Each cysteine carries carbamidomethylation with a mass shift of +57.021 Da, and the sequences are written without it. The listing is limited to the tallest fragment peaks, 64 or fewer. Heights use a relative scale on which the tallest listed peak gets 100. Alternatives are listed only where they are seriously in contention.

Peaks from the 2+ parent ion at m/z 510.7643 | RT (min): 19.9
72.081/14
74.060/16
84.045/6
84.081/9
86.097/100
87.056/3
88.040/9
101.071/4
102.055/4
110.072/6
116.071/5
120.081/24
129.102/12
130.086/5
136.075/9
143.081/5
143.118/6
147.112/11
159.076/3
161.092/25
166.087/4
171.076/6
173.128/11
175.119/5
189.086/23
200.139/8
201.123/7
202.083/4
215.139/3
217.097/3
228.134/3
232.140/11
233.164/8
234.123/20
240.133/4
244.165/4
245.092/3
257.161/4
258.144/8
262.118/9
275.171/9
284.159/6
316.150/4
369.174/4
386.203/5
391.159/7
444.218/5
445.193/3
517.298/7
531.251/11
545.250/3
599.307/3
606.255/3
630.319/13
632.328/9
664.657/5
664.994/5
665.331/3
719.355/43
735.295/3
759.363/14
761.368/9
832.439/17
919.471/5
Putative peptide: TSISDLEQK
Reliability: confident
PTMs: none
Monoisotopic mass: 1019.5135 Da
Precursor mass error: +0.5 ppm
Share of listed intensity explained: 60%
Bond coverage: 7 of 8
Protein match: Protein lava lamp-like (NEZAVI_LOCUS9771, A0A9P0HDU5)
Protein positions: 1979-1987
Protein's organism: Nezara viridula
Observed mass: 1019.514 Da
Peak assignments: immonium L/I = 86.097, y6 = 719.355, a2 = 161.092, b2 = 189.086, y7 = 832.439, a1 = 74.060, y1-H2O = 129.102, int SI-CO = 173.128, y1 = 147.112, y2 = 275.171, immonium D = 88.040, y5 = 632.328, immonium K-NH3 = 84.081, y2-NH3 = 258.144, y4 = 517.298, int SI = 201.123, b3-H2O = 284.159, b2-H2O = 171.076, immonium E-H2O = 84.045, y1-NH3 = 130.086, y8 = 919.471, y3-H2O = 386.203, immonium E = 102.055, y2-H2O = 257.161, int ISD = 316.150, immonium Q = 101.071, int SDLE = 445.193, b6-H2O = 599.307

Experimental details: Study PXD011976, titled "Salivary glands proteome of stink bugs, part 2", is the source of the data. Sample: Nezara viridula. The sample: material: salivary glands; sex and stage: mature female; extract: soluble protein extract, trypsin digest. Enzymatic digestion was performed using trypsin. Mass spectrometer: Q Exactive Plus.